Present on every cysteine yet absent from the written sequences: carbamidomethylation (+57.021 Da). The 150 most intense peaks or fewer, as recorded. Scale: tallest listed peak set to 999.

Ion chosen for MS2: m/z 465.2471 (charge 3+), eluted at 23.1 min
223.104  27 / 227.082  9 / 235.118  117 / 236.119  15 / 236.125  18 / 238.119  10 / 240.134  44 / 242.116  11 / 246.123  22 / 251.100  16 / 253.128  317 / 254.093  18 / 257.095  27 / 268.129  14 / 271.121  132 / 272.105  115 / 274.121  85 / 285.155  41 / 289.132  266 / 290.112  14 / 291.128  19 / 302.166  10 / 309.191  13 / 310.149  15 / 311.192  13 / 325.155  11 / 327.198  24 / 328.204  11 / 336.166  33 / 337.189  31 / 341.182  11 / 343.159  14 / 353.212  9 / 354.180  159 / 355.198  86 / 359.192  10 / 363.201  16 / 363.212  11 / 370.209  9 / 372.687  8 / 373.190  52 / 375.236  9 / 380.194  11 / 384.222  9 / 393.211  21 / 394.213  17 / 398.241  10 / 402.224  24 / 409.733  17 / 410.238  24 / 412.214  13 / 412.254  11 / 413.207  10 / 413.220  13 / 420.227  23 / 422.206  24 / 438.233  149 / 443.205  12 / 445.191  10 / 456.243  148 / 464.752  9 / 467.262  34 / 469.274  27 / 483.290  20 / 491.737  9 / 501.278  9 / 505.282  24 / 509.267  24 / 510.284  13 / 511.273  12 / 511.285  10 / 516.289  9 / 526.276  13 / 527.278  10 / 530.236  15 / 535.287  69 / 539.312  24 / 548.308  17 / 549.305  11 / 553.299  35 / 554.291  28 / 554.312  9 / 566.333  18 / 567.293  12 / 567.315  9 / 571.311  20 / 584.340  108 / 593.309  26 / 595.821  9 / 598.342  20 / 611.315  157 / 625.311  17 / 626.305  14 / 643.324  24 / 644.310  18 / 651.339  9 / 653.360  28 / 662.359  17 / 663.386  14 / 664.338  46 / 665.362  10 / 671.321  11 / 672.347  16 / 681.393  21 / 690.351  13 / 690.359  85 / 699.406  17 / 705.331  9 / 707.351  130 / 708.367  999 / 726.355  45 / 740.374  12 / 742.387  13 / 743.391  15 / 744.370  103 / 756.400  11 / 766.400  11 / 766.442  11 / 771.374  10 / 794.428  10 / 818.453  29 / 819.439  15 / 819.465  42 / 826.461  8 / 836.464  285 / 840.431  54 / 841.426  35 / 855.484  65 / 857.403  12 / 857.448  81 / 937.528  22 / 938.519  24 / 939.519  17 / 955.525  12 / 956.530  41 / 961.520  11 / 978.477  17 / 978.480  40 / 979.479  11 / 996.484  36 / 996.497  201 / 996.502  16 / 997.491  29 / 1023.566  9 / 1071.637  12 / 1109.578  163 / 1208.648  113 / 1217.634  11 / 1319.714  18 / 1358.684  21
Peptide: GQVLCKPGSITPH (prob. 99%)
Modified residues: only the fixed ones
Elemental formula: C60H100N18O18S
Calculated mass: 1392.7184 Da
Mass error: +0.8 ppm
Backbone bonds with an ion: 10 of 12
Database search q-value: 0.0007
Order not shown by the fragments: G1-Q2, P12-H13
Peak annotations: 235.118 = y2-H2O | 236.119 = y2-H2O isotope | 242.116 = internal PGS | 253.128 = y2 | 268.129 = b3-NH3 | 274.121 = internal LC | 285.155 = b3 | 289.132 = internal CK | 336.166 = y3-H2O | 354.180 = y3 | 355.198 = internal PGSI | 359.192 = internal GSIT | 370.209 = internal KPGS | 373.190 = internal VLC | 398.241 = b4 | 409.733 = y8-H2O++ | 412.214 = b8-NH3++ | 443.205 = internal CKPG | 456.243 = internal PGSIT | 467.262 = y4 | 553.299 = internal PGSITP | 554.291 = y5 | 571.311 = b11++ | 593.309 = y6-H2O | 595.821 = y11-H2O++ | 611.315 = y6 | 690.359 = y7-H2O | 708.367 = y7 | 766.400 = b7-NH3 | 818.453 = y8-H2O | 819.439 = y8-NH3 | 836.464 = y8 | 840.431 = b8 | 978.480 = y9-H2O | 979.479 = y9-H2O isotope | 996.497 = y9 | 997.491 = y9 isotope | 1109.578 = y10 | 1208.648 = y11

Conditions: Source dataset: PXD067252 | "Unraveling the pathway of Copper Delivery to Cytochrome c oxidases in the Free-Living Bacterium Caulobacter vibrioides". This one is from Caulobacter vibrioides NA1000. The sample: strain: NA1000; material: whole cells. The proteins were cleaved with trypsin. Source instrument: timsTOF Pro.